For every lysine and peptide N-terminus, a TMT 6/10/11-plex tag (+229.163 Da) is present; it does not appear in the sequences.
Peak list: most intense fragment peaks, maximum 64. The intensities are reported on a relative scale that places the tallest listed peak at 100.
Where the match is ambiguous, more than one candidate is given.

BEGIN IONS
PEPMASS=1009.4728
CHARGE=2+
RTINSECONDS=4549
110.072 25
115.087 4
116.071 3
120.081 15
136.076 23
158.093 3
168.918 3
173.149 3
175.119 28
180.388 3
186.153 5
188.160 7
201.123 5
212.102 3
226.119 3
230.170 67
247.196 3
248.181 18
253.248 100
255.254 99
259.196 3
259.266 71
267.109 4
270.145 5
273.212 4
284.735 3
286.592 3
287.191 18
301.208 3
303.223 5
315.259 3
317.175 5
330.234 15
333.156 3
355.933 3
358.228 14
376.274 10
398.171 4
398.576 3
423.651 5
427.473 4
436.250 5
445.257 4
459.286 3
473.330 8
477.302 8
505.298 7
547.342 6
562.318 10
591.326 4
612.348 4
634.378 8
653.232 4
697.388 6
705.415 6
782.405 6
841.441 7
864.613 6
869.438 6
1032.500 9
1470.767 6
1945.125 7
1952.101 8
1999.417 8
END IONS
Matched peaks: 120.081 F immonium; 136.076 Y immonium; 158.093 y1-NH3+; 175.119 y1+; 230.170 tag ion; 259.196 a1+; 287.191 b1+; 330.234 a2+; 358.228 b2+; 398.171 int(SYF); 477.302 a3+; 505.298 b3+; 562.318 b4+; 782.405 b6+; 841.441 a7+; 869.438 b7+; 1032.500 b8+
Best hit: GAFGYGSYFSLSMMDR
Chance of being right: 99%
Mods: only the fixed ones; Elemental formula: C88[13C]4H133N20[15N]O26S2; Theoretical neutral mass: 2016.9277 Da; Mass error: +1.7 ppm; Bonds covered: 8 of 15; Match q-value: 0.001; Neutral mass: 2016.931 Da

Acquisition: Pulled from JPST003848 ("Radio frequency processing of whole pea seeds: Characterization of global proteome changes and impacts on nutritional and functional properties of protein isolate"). Derived from Lathyrus oleraceus subsp. oleraceus. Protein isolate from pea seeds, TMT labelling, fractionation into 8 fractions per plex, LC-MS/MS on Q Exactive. Sample details: material: seed protein isolate. The protein sample was treated with trypsin for digestion. Which instrument? Q Exactive.